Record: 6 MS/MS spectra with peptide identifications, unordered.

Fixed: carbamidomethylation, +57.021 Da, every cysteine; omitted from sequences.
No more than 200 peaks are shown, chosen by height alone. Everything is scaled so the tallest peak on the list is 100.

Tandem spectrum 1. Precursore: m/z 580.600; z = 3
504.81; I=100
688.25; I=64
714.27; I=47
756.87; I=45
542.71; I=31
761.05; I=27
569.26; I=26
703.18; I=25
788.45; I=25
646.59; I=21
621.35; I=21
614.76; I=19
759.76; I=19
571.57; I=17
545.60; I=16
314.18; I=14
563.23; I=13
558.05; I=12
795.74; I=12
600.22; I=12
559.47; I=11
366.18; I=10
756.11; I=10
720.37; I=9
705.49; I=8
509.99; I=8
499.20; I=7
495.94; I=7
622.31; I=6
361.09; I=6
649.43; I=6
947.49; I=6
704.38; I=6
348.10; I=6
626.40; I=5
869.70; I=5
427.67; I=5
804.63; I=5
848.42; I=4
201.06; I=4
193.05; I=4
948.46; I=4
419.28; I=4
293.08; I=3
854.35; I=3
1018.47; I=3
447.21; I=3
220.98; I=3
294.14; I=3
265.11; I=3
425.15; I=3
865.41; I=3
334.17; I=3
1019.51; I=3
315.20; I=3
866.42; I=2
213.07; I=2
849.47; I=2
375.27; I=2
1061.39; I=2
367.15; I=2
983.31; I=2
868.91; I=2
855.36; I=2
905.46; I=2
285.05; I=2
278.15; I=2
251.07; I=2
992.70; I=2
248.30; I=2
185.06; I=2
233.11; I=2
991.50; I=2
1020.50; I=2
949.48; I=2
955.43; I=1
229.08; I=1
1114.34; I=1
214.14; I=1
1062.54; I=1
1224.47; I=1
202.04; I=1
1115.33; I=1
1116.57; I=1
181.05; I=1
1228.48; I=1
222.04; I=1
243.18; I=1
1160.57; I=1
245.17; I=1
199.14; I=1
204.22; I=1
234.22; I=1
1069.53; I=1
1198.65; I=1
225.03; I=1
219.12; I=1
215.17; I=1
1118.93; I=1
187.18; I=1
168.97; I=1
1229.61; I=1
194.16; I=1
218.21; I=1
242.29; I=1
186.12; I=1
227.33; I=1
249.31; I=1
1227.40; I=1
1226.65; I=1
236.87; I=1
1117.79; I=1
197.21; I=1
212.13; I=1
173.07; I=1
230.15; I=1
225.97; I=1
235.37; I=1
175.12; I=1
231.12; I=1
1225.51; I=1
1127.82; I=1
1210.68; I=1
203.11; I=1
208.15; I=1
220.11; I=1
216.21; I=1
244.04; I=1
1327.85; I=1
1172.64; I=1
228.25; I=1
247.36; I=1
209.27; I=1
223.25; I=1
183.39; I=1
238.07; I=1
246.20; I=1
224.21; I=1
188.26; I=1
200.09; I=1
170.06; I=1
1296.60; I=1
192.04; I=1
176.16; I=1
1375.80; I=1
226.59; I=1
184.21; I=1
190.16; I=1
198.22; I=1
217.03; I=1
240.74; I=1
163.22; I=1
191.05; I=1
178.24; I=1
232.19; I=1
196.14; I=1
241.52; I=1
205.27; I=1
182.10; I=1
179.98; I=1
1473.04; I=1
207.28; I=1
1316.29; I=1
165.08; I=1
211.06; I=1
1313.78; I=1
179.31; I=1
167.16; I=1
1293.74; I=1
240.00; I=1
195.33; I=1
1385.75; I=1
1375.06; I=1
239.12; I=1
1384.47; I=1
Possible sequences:
1. DLHFLMECNHEYK(+4): very high
Explained peaks: 201.06 -> a2, 314.18 -> y2, 366.18 -> b3, 367.15 -> b3 isotope, 425.15 -> y3-H2O, 427.67 -> y6++, 504.81 -> y11+++, 542.71 -> y12+++, 558.05 -> y8++, 563.23 -> y4-NH3, 614.76 -> y9++, 626.40 -> b5, 649.43 -> b10++, 688.25 -> y10++, 714.27 -> b11++, 756.11 -> y11++, 795.74 -> b12++, 854.35 -> y6, 855.36 -> y6 isotope, 983.31 -> y7

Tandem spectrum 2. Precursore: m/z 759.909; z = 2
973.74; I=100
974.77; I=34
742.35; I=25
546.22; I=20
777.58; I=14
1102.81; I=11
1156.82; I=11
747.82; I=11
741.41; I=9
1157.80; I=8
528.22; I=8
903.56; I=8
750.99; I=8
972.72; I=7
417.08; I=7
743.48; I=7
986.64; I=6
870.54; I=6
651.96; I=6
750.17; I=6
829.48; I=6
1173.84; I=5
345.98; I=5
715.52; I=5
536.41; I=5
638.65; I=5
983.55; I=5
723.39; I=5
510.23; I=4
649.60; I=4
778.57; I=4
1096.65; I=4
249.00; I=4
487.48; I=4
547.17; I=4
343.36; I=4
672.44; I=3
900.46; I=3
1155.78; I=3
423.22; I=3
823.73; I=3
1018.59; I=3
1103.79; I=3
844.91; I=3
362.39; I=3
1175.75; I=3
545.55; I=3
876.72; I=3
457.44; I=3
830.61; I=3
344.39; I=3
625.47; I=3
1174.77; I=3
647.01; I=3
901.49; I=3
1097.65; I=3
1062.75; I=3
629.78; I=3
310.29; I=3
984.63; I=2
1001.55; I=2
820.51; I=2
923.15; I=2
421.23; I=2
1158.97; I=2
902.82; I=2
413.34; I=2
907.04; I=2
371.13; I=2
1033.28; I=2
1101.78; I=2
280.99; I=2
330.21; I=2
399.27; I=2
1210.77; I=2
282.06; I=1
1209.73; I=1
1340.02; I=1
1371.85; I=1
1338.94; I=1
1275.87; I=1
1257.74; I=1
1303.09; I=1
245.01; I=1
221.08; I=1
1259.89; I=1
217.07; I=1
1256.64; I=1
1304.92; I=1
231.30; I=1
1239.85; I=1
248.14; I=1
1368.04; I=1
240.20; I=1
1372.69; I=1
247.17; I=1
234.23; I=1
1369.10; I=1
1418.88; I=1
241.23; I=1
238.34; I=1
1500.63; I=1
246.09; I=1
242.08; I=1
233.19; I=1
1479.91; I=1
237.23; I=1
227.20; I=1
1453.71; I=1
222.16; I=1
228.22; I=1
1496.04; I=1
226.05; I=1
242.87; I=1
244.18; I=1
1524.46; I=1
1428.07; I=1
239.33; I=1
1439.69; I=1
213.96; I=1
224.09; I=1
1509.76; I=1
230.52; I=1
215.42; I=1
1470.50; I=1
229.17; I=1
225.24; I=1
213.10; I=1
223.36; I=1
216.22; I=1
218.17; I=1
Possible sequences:
1. TDEAEPVGALLLER(+6): very high
Explained peaks: 310.29 -> y2, 423.22 -> y3, 487.48 -> y9++, 528.22 -> b5-H2O, 536.41 -> y4, 546.22 -> b5, 547.17 -> b5 isotope, 649.60 -> y5, 651.96 -> y12++, 742.35 -> b7, 743.48 -> b7 isotope, 750.99 -> p-H2O++, 777.58 -> y7, 778.57 -> y7 isotope, 870.54 -> b9, 876.72 -> y8, 973.74 -> y9, 974.77 -> y9 isotope, 983.55 -> b10, 984.63 -> b10 isotope, 1096.65 -> b11, 1097.65 -> b11 isotope, 1102.81 -> y10, 1103.79 -> y10 isotope, 1155.78 -> y11-H2O, 1156.82 -> y11-NH3, 1157.80 -> y11-NH3 isotope, 1173.84 -> y11, 1174.77 -> y11 isotope

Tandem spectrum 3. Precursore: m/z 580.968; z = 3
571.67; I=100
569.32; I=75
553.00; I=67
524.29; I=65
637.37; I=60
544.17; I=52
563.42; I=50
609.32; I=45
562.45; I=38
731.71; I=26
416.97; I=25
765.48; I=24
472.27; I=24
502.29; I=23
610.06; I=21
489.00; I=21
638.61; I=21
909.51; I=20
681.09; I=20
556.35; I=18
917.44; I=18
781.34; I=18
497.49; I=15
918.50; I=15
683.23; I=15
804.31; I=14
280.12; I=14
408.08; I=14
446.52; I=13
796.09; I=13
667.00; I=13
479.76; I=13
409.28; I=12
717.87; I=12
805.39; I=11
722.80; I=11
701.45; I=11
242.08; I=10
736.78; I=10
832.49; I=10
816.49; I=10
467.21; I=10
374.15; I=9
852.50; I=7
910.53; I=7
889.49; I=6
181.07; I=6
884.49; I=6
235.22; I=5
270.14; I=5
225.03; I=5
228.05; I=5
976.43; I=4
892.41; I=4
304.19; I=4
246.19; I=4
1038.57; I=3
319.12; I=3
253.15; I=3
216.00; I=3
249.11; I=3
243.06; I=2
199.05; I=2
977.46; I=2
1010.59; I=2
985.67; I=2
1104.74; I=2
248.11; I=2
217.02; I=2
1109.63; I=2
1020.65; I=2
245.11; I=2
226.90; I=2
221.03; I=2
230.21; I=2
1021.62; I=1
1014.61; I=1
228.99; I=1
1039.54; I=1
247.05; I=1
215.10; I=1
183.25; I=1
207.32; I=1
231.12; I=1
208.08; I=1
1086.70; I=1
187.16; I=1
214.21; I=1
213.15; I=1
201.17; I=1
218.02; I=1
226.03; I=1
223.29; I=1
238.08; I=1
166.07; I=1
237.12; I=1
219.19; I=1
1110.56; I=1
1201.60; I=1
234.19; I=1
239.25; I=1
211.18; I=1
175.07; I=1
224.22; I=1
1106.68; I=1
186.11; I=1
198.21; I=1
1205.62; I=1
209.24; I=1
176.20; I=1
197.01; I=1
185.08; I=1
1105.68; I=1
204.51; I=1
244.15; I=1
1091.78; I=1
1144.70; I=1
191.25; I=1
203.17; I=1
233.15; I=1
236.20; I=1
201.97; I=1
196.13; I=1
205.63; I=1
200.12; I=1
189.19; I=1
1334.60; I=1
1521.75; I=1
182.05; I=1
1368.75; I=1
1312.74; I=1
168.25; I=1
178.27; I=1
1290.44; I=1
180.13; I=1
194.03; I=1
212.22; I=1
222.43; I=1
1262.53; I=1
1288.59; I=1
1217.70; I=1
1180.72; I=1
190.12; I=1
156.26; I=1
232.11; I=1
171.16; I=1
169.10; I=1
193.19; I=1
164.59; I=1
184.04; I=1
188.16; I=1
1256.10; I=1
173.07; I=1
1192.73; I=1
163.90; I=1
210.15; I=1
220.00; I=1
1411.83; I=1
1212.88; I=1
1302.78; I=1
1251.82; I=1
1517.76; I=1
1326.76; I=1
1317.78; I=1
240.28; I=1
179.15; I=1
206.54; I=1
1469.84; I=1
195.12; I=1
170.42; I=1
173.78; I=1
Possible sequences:
1. K(+4)HFSQAEGSQLDEVR(+6): very high
Explained peaks: 181.07 -> y1, 270.14 -> b2, 280.12 -> y2, 319.12 -> y5++, 409.28 -> y3, 416.97 -> b7++, 479.76 -> b9-H2O++, 489.00 -> b9++, 524.29 -> y4, 544.17 -> b10-H2O++ or b10-NH3++, 553.00 -> b10++, 609.32 -> b11++, 637.37 -> y5, 667.00 -> b12++, 722.80 -> b13-NH3++ or b13-H2O++, 731.71 -> b13++, 736.78 -> y13++, 765.48 -> y6, 781.34 -> b14++, 796.09 -> y14-H2O++, 832.49 -> b7, 852.50 -> y7, 889.49 -> b8, 892.41 -> y8-NH3, 909.51 -> y8, 910.53 -> y8 isotope, 976.43 -> b9, 977.46 -> b9 isotope, 1038.57 -> y9, 1039.54 -> y9 isotope

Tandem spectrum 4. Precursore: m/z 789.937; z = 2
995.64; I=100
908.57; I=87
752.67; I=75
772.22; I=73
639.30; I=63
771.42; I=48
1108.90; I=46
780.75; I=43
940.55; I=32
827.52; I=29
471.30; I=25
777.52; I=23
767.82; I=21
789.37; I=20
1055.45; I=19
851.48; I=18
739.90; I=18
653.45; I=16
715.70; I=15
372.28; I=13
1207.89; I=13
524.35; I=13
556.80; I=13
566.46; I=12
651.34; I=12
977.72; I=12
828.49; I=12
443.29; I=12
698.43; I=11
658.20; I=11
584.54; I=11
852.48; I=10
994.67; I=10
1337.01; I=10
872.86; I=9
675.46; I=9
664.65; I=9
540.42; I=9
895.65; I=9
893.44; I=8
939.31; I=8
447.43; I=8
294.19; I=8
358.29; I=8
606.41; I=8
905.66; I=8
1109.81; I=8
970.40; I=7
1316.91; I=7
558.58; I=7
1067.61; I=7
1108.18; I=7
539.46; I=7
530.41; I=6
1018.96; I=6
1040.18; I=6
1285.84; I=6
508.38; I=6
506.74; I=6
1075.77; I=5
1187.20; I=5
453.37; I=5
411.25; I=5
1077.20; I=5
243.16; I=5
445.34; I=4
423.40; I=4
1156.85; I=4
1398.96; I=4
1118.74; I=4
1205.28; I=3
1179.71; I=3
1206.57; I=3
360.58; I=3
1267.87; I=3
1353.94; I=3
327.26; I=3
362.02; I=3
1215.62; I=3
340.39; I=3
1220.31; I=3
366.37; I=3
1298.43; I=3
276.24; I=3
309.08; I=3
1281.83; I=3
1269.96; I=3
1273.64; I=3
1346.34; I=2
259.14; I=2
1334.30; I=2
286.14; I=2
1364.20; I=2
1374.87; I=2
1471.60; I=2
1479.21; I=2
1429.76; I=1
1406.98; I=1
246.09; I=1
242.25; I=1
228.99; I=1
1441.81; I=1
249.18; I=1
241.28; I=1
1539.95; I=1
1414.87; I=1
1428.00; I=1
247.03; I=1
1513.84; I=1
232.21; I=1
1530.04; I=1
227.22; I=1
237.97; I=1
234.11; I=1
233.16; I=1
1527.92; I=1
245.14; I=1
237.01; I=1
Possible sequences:
1. IEEVLSGVLDTELR(+6): very high
Explained peaks: 243.16 -> b2, 276.24 -> y2-H2O, 294.19 -> y2, 372.28 -> b3, 423.40 -> y3, 443.29 -> a4, 453.37 -> b4-H2O, 471.30 -> b4, 524.35 -> y4, 566.46 -> b5-H2O, 584.54 -> b5, 639.30 -> y5, 653.45 -> b6-H2O, 752.67 -> y6, 780.75 -> p-H2O++, 827.52 -> b8, 828.49 -> b8 isotope, 851.48 -> y7, 852.48 -> y7 isotope, 908.57 -> y8, 940.55 -> b9, 995.64 -> y9, 1055.45 -> b10, 1108.90 -> y10, 1109.81 -> y10 isotope, 1156.85 -> b11, 1207.89 -> y11, 1285.84 -> b12, 1337.01 -> y12, 1398.96 -> b13

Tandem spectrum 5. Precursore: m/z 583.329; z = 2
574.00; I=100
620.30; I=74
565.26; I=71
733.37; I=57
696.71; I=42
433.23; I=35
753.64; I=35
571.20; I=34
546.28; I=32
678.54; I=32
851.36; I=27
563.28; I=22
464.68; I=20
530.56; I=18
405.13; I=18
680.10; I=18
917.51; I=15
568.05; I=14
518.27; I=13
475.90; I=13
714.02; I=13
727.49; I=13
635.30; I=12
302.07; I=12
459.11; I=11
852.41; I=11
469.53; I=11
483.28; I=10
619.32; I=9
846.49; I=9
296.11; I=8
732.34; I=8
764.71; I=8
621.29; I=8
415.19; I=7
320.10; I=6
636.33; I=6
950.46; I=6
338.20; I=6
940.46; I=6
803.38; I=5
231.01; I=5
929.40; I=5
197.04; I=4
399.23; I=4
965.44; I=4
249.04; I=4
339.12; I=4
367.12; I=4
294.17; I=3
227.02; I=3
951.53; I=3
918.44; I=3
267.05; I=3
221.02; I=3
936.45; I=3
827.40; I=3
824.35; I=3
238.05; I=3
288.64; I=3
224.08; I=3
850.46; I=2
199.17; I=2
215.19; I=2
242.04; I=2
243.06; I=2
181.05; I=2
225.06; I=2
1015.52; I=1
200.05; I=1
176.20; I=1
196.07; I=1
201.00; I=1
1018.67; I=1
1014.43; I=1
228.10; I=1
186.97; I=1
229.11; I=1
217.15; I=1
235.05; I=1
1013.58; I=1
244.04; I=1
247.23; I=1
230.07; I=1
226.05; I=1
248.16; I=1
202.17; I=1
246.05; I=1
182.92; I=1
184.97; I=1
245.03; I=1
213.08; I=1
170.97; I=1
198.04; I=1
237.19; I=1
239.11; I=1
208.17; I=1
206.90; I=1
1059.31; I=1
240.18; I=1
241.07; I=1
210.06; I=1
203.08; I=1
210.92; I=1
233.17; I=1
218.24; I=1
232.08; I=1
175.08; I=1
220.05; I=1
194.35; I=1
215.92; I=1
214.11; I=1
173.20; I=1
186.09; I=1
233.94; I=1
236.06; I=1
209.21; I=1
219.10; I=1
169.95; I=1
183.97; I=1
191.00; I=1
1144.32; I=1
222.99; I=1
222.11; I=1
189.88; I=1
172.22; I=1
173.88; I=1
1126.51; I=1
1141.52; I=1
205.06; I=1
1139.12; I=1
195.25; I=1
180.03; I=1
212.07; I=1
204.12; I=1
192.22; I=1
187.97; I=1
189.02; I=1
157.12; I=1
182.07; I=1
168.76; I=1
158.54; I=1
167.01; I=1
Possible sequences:
1. FTAIIGPNGSGK(+4): very high
Explained peaks: 221.02 -> a2, 231.01 -> b2-H2O, 249.04 -> b2, 302.07 -> b3-H2O, 320.10 -> b3, 367.12 -> y8++, 405.13 -> a4, 415.19 -> b4-H2O, 433.23 -> b4, 459.11 -> y10++, 518.27 -> a5, 546.28 -> b5, 563.28 -> y6, 574.00 -> p-H2O++, 620.30 -> y7, 621.29 -> y7 isotope, 733.37 -> y8, 846.49 -> y9, 917.51 -> y10, 918.44 -> y10 isotope, 940.46 -> b10-H2O

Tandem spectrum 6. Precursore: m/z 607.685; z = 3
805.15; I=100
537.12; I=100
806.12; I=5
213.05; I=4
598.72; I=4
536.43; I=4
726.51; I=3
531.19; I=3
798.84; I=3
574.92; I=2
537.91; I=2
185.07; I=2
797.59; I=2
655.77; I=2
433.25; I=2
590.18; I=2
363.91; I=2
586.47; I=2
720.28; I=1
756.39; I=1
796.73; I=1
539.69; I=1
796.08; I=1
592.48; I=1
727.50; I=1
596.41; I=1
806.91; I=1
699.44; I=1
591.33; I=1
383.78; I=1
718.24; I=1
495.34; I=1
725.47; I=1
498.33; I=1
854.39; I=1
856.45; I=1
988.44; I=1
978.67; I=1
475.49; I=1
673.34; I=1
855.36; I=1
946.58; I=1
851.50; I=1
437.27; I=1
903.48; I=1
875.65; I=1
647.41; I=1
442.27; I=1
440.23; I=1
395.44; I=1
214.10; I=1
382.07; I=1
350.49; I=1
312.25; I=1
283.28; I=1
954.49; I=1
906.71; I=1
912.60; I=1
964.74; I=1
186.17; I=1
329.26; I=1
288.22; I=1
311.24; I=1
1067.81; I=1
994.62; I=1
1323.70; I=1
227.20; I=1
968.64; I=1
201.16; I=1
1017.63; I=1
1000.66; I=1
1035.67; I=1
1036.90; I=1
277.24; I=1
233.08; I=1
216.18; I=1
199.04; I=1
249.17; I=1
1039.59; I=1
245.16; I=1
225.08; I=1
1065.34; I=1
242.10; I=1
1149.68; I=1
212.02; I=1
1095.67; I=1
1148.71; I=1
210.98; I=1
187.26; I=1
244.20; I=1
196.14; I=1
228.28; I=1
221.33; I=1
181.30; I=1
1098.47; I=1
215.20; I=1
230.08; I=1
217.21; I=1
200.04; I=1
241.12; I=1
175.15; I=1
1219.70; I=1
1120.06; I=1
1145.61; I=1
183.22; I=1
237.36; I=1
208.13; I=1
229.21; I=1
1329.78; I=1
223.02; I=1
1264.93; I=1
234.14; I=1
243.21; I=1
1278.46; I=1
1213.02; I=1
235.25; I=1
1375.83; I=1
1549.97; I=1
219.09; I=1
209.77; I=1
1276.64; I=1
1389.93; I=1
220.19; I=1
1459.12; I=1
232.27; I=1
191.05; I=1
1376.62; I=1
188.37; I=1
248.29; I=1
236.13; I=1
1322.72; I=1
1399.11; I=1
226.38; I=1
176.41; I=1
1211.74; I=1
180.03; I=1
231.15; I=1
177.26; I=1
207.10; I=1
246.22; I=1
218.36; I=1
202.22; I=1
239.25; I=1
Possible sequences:
1. VLPNGEVSLSVPDLIHK(+4): high
Explained peaks: 185.07 -> a2, 213.05 -> b2, 537.12 -> y15+++, 574.92 -> y16+++, 726.51 -> y6, 727.50 -> y6 isotope, 805.15 -> y15++

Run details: Organism: Homo sapiens. Digestion enzyme: trypsin. The data come from LTQ Orbitrap Elite. The fragment scans are low resolution (about ±0.5 m/z).